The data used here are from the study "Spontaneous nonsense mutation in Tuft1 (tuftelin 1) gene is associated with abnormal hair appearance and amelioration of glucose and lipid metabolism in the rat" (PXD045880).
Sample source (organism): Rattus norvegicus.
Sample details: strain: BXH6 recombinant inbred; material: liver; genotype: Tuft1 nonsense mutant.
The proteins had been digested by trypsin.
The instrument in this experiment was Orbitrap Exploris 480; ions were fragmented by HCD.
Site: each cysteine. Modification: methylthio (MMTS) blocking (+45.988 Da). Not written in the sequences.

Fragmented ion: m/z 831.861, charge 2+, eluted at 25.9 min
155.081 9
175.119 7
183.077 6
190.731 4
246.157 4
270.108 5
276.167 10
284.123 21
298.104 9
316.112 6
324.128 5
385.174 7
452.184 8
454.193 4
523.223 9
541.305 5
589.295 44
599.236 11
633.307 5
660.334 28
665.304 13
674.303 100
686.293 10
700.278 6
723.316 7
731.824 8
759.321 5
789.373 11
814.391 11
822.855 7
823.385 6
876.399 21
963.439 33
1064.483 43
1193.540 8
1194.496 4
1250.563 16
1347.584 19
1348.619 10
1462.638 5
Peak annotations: int PG 155.08, y1 175.12, b2-H2O 183.08, int DPG 270.11, y2 276.17, int ADP 284.12, b3-H2O 298.10, b3 316.11, int PGET 385.17, b5-H2O 452.18, y5 589.30, b6 599.24, y6 660.33, y13-H2O^2 665.30, y13^2 674.30, b7 700.28, y14-NH3^2 723.32, y14^2 731.82, y7 789.37, precursor-H2O^2 822.86, y8 876.40, y9 963.44, y10 1064.48, y11 1193.54, y12 1250.56, y13 1347.58, y14 1462.64
Putative IDs:
1. EADPGETSSEAPSETR	99%
PTMs: none | Molecular formula: C65H103N19O32 | Intensity explained: 85% | Cleavages seen: 12 of 15 | Species: Rattus norvegicus